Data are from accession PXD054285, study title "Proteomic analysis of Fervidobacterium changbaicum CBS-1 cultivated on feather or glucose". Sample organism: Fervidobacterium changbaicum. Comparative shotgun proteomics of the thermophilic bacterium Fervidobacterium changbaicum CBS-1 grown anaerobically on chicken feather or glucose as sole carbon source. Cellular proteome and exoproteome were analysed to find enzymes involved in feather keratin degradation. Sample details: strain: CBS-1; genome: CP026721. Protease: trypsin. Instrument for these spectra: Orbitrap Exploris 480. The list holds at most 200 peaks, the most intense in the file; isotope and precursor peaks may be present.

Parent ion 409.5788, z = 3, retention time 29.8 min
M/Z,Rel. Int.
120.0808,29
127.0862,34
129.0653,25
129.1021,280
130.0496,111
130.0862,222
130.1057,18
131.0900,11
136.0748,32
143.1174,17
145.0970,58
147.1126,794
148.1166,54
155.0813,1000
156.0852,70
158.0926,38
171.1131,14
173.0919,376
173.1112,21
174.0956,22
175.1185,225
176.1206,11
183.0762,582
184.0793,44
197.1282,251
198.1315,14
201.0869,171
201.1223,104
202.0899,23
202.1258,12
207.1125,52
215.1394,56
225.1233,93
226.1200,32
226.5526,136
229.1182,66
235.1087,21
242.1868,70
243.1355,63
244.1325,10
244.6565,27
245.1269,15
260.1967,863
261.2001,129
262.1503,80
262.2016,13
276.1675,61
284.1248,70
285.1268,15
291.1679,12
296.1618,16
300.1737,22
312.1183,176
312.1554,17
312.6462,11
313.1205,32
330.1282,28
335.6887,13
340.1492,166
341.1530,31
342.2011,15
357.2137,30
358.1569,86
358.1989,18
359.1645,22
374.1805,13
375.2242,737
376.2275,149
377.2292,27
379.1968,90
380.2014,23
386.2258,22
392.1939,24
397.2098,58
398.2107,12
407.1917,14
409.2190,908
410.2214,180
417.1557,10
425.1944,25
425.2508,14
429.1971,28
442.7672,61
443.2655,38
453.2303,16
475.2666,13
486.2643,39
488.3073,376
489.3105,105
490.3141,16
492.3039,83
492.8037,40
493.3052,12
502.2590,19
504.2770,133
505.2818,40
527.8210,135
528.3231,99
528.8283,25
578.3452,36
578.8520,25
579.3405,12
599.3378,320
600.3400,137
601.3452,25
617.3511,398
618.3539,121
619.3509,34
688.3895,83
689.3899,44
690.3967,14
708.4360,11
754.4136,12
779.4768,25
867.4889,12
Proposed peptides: {"ATAVILRPETR": "secure, 99%"}
Modifications: none; Elemental formula: C53H95N17O16; Theoretical neutral mass: 1225.7143 Da; Mass error: +0.2 ppm; Matched intensity: 21%; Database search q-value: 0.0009; Precursor neutral mass: 1225.715 Da; Order not shown by the fragments: L6-R7, P8-E9
Peaks accounted for: 155.0813 is b2-18, 173.0919 is b2, 175.1185 is y1, 527.8210 is y9^2+, 528.3231 is y9^2+ 13C, 492.3039 is y8^2+, 156.0852 is b2-18 13C, 442.7672 is y7^2+, 276.1675 is y2, 145.0970 is a2, 492.8037 is y8^2+ 13C, 443.2655 is y7^2+ 13C, 158.0926 is y1-17, 578.3452 is y10^2+, 226.1200 is b3-18, 528.8283 is y9^2+ 13C2, 578.8520 is y10^2+ 13C, 174.0956 is b2 13C, 386.2258 is y6^2+, 502.2590 is y4, 493.3052 is y8^2+ 13C2, 754.4136 is y6-17, 176.1206 is y1 13C, 708.4360 is b7-17, 244.1325 is b3